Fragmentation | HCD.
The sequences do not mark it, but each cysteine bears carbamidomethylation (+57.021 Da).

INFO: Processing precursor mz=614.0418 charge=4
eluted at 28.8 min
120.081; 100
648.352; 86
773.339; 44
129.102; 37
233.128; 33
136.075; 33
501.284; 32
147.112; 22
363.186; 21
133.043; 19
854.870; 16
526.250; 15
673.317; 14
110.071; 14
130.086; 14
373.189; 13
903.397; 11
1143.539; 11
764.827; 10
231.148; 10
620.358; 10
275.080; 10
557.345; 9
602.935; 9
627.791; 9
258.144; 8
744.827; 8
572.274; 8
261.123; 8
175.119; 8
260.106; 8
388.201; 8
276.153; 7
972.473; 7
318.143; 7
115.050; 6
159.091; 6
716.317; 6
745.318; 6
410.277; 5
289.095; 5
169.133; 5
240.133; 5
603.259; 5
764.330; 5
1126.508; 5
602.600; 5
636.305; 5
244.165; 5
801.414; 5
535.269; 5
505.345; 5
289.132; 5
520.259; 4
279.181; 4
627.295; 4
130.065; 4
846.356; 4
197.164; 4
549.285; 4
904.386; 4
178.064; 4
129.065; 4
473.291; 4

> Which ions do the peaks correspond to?
* 147.11 = y1
* 276.15 = y2
* 363.19 = y3
* 526.25 = y4
* 673.32 = y5
* 801.41 = y6
* 972.47 = y8
* 1143.54 = y10
* 572.27 = y10^2+
* 636.31 = y11^2+
* 716.32 = y12^2+
* 744.83 = y13^2+
* 773.34 = y14^2+
* 854.87 = y15^2+
* 903.40 = y16^2+
* 602.60 = y16^3+
* 289.13 = b2
* 388.20 = b3
* 501.28 = b4
* 648.35 = b5
* 129.10 = y1-18
* 130.09 = y1-17
* 258.14 = y2-18
* 1126.51 = y10-17
* 627.30 = y11-18^2+
* 627.79 = y11-17^2+
* 764.33 = y14-18^2+
* 764.83 = y14-17^2+
* 846.36 = y15-17^2+
* 473.29 = a4
* 620.36 = a5
* 115.05 = internal-GG
* 233.13 = internal-PY-28
* 260.11 = internal-CV
* 261.12 = internal-PY
* 275.08 = internal-GGC
* 289.10 = internal-CQ
* 318.14 = internal-PYG
* 373.19 = internal-CVL
* 520.26 = internal-CVLF
* 120.08 = Imm-F
* 133.04 = Imm-C(cam)
* 136.08 = Imm-Y
* 602.94 = y16^3+ M+1

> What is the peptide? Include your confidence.
KCVLFPYGGCQGNGNKFYSEK
Certainty: 99%
Other possibilities: none in contention